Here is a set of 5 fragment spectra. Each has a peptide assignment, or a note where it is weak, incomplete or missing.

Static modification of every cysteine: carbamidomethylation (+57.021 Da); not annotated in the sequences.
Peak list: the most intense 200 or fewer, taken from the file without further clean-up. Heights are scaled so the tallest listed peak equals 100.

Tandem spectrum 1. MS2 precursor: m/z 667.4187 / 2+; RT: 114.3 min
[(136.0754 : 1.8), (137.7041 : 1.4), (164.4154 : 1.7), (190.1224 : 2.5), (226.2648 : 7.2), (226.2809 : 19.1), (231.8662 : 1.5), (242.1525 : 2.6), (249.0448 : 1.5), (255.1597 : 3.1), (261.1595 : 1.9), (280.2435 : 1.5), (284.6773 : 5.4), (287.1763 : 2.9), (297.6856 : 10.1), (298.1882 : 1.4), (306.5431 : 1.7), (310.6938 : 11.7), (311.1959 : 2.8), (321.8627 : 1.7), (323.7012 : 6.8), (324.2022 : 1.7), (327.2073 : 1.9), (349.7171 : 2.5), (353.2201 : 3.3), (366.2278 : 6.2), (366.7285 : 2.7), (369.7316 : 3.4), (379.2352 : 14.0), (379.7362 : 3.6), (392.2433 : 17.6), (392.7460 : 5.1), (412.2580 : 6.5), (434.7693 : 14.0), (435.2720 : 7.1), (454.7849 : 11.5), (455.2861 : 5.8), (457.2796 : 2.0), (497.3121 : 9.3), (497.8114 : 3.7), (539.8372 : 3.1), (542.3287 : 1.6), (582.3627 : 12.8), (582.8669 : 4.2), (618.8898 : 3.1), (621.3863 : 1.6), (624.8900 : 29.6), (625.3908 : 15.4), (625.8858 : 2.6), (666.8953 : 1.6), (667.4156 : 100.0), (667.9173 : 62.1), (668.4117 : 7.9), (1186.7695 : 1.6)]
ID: not identified

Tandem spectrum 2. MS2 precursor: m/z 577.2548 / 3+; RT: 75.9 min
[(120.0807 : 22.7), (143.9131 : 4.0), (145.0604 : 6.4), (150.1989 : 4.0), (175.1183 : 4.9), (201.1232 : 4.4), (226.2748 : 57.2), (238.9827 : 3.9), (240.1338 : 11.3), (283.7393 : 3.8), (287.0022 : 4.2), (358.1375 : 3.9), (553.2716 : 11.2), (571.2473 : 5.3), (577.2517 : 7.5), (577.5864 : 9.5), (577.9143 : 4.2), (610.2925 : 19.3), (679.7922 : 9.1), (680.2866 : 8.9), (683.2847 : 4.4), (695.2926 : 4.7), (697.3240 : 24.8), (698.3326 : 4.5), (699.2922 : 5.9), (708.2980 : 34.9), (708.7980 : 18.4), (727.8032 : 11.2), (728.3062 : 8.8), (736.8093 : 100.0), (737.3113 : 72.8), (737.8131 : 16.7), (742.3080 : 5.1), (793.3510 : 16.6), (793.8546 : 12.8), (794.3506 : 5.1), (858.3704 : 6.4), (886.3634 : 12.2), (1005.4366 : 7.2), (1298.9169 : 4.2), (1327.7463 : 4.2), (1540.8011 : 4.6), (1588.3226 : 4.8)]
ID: not identified

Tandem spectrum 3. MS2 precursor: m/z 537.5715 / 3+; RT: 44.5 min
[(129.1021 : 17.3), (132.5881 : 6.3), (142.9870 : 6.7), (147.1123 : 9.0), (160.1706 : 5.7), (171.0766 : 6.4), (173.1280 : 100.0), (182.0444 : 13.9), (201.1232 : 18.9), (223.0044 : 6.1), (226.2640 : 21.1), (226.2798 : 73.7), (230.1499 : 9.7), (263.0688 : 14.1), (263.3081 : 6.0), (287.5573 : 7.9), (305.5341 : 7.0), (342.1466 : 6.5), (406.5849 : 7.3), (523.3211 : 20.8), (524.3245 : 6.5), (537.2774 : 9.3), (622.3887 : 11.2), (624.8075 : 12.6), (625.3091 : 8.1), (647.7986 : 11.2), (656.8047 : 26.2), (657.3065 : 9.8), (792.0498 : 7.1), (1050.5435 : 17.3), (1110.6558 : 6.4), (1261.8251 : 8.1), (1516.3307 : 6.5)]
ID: unknown

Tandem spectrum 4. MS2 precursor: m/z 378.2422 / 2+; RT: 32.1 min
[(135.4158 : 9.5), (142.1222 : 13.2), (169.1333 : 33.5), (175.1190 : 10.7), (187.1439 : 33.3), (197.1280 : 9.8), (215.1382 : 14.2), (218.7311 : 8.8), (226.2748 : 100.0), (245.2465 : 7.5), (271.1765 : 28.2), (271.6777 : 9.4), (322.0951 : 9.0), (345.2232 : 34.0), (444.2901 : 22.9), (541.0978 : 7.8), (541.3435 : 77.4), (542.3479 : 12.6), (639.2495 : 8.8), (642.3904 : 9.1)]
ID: LTPVVAR [strong, 90%]
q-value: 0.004
Marked peaks:
| m/z | ion |
|---|---|
| 175.1190 | y1 |
| 345.2232 | y3 |
| 444.2901 | y4 |
| 541.3435 | y5 |
| 271.1765 | y5²⁺ |
| 642.3904 | y6 |
| 215.1382 | b2 |
| 197.1280 | b2-H2O |
| 187.1439 | a2 |
| 271.6777 | y5²⁺ isotope |
| 542.3479 | y5 isotope |

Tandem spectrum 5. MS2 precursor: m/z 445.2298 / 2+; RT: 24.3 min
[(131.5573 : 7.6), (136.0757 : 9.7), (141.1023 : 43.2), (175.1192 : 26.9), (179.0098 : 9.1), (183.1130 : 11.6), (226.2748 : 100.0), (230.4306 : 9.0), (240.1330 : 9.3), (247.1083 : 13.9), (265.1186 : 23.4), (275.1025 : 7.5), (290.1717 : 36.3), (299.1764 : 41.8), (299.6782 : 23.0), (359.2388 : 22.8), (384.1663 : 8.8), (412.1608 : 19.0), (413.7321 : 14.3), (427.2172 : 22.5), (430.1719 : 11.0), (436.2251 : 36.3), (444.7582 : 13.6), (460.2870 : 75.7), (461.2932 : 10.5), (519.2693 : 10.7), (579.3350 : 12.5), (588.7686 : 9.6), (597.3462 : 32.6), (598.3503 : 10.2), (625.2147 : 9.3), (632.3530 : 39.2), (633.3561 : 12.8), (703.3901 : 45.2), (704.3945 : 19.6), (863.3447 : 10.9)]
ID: EYHTALR [moderate, 70%]
Marked peaks:
| m/z | ion |
|---|---|
| 175.1192 | y1 |
| 359.2388 | y3 |
| 460.2870 | y4 |
| 597.3462 | y5 |
| 299.1764 | y5²⁺ |
| 430.1719 | b3 |
| 579.3350 | y5-H2O |
| 290.1717 | y5-H2O²⁺ |
| 275.1025 | b2-H2O |
| 412.1608 | b3-H2O |
| 265.1186 | a2 |
| 436.2251 | p-H2O²⁺ |
| 136.0757 | imm Y |
| 299.6782 | y5²⁺ isotope |
| 461.2932 | y4 isotope |
| 598.3503 | y5 isotope |

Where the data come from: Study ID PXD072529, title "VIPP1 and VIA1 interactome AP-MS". Species in the dataset: Synechocystis sp. PCC 6803 and Chlamydomonas reinhardtii. Experimental condition: extract: co-immunoprecipitation eluate, in-gel trypsin digest. Proteolysis: trypsin. Tandem mass spectra were obtained by HCD.